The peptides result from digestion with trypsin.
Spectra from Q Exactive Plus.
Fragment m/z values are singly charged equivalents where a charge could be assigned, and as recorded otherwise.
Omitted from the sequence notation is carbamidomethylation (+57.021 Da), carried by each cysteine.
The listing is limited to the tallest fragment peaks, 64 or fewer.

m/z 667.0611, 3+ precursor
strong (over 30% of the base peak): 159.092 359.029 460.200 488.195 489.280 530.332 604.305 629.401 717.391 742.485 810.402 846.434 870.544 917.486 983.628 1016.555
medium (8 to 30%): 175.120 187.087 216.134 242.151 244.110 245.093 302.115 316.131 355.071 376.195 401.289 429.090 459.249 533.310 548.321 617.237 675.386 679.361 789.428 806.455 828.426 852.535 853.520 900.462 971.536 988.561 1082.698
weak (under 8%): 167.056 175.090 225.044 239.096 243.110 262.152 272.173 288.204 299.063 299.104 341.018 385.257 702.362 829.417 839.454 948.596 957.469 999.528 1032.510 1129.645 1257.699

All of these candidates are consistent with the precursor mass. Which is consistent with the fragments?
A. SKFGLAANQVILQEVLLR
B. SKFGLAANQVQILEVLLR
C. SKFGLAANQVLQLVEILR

Choose C, SKFGLAANQVLQLVEILR.

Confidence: 0.99
Annotation: 175.120 (y1); 216.134 (b2); 242.151 (int. LQ); 243.110 (int. NQ); 288.204 (y2); 401.289 (y3); 459.249 (b9(2+)); 530.332 (y4); 533.310 (b5); 629.401 (y5); 675.386 (b7); 742.485 (y6); 789.428 (b8); 852.535 (y7-H2O); 853.520 (y7-NH3); 870.544 (y7); 900.462 (b9-NH3); 917.486 (b9); 983.628 (y8); 988.561 (a10); 999.528 (b10-NH3); 1016.555 (b10); 1082.698 (y9); 1129.645 (b11); 1257.699 (b12)